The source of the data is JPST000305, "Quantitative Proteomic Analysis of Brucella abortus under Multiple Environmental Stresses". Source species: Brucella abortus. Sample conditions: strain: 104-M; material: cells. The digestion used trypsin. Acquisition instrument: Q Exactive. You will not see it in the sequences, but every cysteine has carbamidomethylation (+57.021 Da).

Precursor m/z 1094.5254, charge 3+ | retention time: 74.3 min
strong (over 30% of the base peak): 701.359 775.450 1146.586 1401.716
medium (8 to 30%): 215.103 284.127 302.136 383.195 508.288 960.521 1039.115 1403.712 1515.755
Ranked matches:
  DVSVLCDFAANCTLSLNPGTGENAPGIGLYR: 0.90
Formula: C140H221N39O48S2
Precursor mass error: +1.6 ppm
Backbone bonds with an ion: 8 of 30
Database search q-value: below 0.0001
Protein match: DUF1176 domain-containing protein (BruAb1_1498, Q57C08)
Protein positions: 25-55
Organism: Brucella abortus
Measured neutral mass: 3280.554 Da
Fragment matches: 215.10 b2, 284.13 b3-H2O, 302.14 b3, 383.20 b4-H2O, 508.29 y4, 701.36 y14++, 775.45 y7, 960.52 y9, 1146.59 y11, 1401.72 y14, 1515.76 y15